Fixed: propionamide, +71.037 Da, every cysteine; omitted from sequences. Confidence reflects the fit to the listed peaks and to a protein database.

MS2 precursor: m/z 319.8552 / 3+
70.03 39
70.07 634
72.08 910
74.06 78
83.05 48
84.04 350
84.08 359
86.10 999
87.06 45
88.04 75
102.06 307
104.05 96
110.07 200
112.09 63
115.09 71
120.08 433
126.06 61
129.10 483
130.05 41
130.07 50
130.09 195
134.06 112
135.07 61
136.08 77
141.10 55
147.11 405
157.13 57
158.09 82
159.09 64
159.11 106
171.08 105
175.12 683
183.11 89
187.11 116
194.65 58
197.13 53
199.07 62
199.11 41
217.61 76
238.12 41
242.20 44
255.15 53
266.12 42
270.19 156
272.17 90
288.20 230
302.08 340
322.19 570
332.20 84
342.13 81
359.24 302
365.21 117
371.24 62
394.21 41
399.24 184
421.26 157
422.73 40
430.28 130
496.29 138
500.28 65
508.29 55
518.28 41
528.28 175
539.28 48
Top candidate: RLEEAALR 99%
PTMs: none
Molecular formula: C40H72N14O13
Calculated mass: 956.5403 Da
Precursor mass error: +3.6 ppm
Share of listed intensity explained: 34%
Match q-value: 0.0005
From protein: PAT complex subunit CCDC47 (CCDC47, Q96A33)
Residues the ladder does not order: R1-L2
Labelled peaks:
84.04  immonium E-18
86.10  immonium L/I
102.06  immonium E
112.09  immonium R-17
158.09  y1-17
175.12  y1
242.20  a2
270.19  b2
288.20  y2
359.24  y3
371.24  a3
399.24  b3
430.28  y4
500.28  a4
528.28  b4

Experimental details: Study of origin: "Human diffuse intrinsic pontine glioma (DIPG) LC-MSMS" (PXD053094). Sample from Homo sapiens. Digestion protease: trypsin. For these measurements the instrument was Q Exactive HF and fragmentation was done by HCD.